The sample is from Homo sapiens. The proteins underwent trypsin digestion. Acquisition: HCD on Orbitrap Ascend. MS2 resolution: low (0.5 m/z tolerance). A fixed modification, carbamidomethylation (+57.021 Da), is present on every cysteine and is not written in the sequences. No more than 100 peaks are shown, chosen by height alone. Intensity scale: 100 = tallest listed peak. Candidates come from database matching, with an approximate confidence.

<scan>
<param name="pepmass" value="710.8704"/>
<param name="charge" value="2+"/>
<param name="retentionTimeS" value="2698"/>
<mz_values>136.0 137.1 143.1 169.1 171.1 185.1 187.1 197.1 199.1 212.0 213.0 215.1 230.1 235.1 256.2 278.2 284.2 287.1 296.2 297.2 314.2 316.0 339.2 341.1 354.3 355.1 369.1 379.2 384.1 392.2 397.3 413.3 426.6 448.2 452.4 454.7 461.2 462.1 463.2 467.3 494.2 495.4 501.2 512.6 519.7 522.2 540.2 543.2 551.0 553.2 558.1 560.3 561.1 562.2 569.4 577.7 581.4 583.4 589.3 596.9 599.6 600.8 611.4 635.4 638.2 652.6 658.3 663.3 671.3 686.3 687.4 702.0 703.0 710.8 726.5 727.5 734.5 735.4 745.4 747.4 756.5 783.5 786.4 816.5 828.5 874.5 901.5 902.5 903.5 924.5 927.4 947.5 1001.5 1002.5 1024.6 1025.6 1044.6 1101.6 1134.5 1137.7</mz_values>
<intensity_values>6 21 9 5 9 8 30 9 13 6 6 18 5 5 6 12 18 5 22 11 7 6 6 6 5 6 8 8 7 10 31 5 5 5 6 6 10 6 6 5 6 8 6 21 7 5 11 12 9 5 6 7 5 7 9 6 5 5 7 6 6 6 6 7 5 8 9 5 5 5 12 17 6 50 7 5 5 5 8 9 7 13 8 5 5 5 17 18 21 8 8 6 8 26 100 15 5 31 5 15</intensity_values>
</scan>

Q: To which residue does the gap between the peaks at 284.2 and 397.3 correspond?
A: The difference is 113.1, which corresponds to leucine or isoleucine (L/I), residue mass 113.1.

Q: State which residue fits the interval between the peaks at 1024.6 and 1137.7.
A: Gap of 113.1 observed, consistent with residue mass 113.1 for leucine or isoleucine (L/I).

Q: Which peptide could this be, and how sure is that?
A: FK[Label:13C(6)15N(2)]IPGSPPESMGR[Label:13C(6)15N(4)]
Probability: 0.99

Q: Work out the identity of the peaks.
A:
m/z 185.1: y1
m/z 256.2: a2
m/z 284.2: b2
m/z 392.2: y7^2
m/z 397.3: b3
m/z 569.4: y11^2
m/z 589.3: y5
m/z 702.0: parent-18^2
m/z 783.5: y7
m/z 927.4: y9
m/z 1024.6: y10
m/z 1025.6: y10+i
m/z 1137.7: y11

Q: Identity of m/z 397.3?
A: The signal at m/z 397.3 is annotated b3: the first 3 residues (FKI), charge 1+.